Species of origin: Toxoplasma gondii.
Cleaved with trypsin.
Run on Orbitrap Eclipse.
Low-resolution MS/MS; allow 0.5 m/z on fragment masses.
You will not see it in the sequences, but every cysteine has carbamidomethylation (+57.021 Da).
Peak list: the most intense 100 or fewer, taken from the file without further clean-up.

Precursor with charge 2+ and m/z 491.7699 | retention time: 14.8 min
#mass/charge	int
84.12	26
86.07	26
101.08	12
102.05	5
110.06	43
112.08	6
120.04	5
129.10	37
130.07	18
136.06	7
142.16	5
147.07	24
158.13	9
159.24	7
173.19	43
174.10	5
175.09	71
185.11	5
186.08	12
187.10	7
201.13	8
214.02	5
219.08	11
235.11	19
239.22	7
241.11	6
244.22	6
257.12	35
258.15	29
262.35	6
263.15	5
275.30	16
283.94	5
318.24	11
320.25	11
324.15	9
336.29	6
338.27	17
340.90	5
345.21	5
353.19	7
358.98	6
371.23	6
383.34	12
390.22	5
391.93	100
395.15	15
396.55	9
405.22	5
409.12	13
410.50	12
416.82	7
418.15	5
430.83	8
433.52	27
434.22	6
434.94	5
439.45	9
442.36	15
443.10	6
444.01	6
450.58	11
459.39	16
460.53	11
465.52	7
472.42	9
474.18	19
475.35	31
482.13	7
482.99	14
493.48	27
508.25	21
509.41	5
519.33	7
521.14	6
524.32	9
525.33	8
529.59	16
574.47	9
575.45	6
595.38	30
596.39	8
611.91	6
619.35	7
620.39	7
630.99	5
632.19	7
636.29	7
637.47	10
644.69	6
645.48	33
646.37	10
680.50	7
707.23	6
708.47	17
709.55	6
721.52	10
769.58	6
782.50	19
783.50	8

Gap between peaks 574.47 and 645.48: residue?
The match is alanine (A): gap 71.01, residue mass 71.04.

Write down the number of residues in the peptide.
It contains 9 residues.

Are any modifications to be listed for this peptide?
The answer is no.

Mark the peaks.
  147.07 y1 +K
  275.30 y2 +Q
  459.39 y4 +AL
  574.47 y5 +D
  645.48 y6 +A
  782.50 y7 +H
  391.93 y7^2+
  201.13 b2 +SL
  338.27 b3 +H
  524.32 b5 +AD
  595.38 b6 +A
  708.47 b7 +L
  129.10 y1-H2O
  442.36 y4-NH3
  320.25 b3-H2O
  173.19 a2
  680.50 a7
  482.99 precursor-H2O^2+
  86.07 immonium L/I
  110.06 immonium H
  596.39 b6 iso1
  646.37 y6 iso1
  709.55 b7 iso1
  783.50 y7 iso1

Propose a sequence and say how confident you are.
1. SLHADALQK (99%)

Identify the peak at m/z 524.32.
The ion b5 accounts for m/z 524.32: the first 5 residues (SLHAD), charge 1+.

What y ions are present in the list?
y1, y2, y4, y5, y6 and y7.

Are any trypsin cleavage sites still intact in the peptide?
None.